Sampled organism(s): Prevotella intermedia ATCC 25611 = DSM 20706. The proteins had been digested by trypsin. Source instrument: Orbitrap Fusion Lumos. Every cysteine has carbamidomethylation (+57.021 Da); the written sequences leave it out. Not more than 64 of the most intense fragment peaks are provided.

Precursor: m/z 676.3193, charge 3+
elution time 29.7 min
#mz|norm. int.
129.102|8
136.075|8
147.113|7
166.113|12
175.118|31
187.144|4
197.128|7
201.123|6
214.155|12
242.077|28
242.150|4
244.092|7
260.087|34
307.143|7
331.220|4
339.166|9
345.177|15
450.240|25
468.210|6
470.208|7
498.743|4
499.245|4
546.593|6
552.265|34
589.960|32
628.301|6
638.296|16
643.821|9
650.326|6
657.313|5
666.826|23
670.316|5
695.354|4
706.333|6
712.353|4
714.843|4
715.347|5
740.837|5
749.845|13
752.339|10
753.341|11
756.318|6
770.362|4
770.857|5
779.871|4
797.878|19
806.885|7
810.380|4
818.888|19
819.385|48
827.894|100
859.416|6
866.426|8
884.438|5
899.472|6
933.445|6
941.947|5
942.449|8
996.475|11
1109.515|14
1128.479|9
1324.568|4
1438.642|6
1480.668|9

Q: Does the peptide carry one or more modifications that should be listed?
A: No modification to report.

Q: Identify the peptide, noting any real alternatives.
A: {"GSDIPEEERDYYLERR": "firm, 99%"}

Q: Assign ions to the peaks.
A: 175.118 (y1+); 331.220 (y2+); 166.113 (y2++); 899.472 (y6+); 450.240 (y6++); 650.326 (y9++); 714.843 (y10++); 827.894 (y12++); 884.438 (y13++); 589.960 (y13+++); 941.947 (y14++); 628.301 (y14+++); 657.313 (y15+++); 260.087 (b3+); 1128.479 (b10+); 498.743 (y7-H2O++); 499.245 (y7-NH3++); 706.333 (y10-NH3++); 770.362 (y11-H2O++); 770.857 (y11-NH3++); 818.888 (y12-H2O++); 819.385 (y12-NH3++); 242.077 (b3-H2O+); 670.316 (precursor-H2O+++); 756.318 (internal PEEERD); 136.075 (imm Y); 715.347 (y10++ iso1); 942.449 (y14++ iso1)